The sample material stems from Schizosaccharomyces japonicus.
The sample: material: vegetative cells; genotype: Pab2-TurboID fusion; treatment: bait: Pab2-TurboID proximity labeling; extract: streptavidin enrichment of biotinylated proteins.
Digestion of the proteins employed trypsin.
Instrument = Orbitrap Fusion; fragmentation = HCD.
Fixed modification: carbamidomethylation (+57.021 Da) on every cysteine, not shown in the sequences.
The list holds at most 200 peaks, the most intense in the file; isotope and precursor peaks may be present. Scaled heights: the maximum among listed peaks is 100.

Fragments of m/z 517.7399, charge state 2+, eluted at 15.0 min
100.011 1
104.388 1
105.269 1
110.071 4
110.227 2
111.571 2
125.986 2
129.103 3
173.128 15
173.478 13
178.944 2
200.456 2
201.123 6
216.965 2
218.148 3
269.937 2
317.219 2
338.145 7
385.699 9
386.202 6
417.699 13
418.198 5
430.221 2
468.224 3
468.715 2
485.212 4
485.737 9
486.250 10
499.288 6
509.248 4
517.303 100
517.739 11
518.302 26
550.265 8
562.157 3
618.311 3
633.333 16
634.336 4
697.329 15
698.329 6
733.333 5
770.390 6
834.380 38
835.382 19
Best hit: AEHFVEM[+15.9949]R 0.90
Mods: oxidation on M7; Calculated mass: 1033.4651 Da; Precursor mass error: +0.1 ppm; Residues whose order the peaks leave open: A1-E2, V5-R8
Peak labels: immonium H 110.071, b3 338.145, y6-CH4SO^2+ 385.699, y6-CH4SO^2+ isotope 386.202, y6^2+ 417.699, y6^2+ isotope 418.198, b4 485.212, prec-CH4SO^2+ 485.737, prec^2+ 517.739, y4 550.265, y5-CH4SO 633.333, y5-CH4SO isotope 634.336, y5 697.329, y5 isotope 698.329, y6-CH4SO 770.390, y6 834.380, y6 isotope 835.382